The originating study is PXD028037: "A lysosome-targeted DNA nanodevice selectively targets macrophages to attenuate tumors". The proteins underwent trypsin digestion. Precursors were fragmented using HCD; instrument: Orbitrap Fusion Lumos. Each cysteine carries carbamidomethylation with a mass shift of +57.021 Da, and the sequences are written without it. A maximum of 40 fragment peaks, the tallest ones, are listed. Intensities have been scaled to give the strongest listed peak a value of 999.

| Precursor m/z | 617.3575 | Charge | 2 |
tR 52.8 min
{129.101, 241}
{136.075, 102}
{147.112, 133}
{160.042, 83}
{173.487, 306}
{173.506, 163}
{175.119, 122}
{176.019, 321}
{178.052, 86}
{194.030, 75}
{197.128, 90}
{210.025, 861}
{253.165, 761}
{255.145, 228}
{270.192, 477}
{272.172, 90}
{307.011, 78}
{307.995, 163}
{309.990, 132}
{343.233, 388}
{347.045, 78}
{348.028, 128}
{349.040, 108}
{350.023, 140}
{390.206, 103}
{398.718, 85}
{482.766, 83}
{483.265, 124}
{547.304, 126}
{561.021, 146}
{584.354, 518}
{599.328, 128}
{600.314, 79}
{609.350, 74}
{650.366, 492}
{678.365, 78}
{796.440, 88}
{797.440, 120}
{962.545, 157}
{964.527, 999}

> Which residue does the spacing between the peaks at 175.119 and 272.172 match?
A residue mass of 97.053, that of proline (P), matches the observed gap of 97.053.

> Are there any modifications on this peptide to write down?
The answer is no.

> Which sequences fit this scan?
LRPAPDQLAPR
Estimated confidence: 0.99
Runners-up: none in contention

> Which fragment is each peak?
y1 (175.119), b2-NH3 (253.165), y2-NH3 (255.145), b2 (270.192), y2 (272.172), y7-NH3 2+ (390.206), y7 2+ (398.718), y9 2+ (482.766), y5 (584.354), b6 (650.366), y7 (796.440), b9 (962.545), y9 (964.527)